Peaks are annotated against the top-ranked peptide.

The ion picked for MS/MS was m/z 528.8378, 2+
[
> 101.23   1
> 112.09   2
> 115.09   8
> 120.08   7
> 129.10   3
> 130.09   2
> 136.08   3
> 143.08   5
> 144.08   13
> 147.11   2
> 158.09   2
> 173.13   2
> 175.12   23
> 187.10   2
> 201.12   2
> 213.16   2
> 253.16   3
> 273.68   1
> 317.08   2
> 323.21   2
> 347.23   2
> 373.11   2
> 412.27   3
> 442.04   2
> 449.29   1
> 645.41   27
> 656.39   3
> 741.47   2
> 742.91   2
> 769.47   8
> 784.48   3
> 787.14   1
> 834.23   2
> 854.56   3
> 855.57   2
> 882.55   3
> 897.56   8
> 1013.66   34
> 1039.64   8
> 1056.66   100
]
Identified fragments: 175.12 -> y1 +R, 645.41 -> y5, 323.21 -> y5(2+), 143.08 -> b1 +[Carbamyl]-V, 412.27 -> b3 +LR, 656.39 -> b5 +PF, 769.47 -> b6 +L, 882.55 -> b7 +L, 158.09 -> y1-17, 784.48 -> y6-17, 897.56 -> y7-17, 449.29 -> y7-17(2+), 115.09 -> a1, 854.56 -> a7, 1056.66 -> precursor, 112.09 -> R-17 immonium, 120.08 -> F immonium
Top candidate: [Carbamyl]-VLRPFLLR
Probability: 80%

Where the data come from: Material from Homo sapiens was analysed. Sample details: strain: peripheral blood mononuclear cells; material: whole cell lysate; extract: affinity pull-down on immobilised UNC0965 (biotinylated UNC0638). The protein sample was treated with trypsin for digestion. Acquired on Q Exactive. Note that fragments of known charge are reported as if singly charged.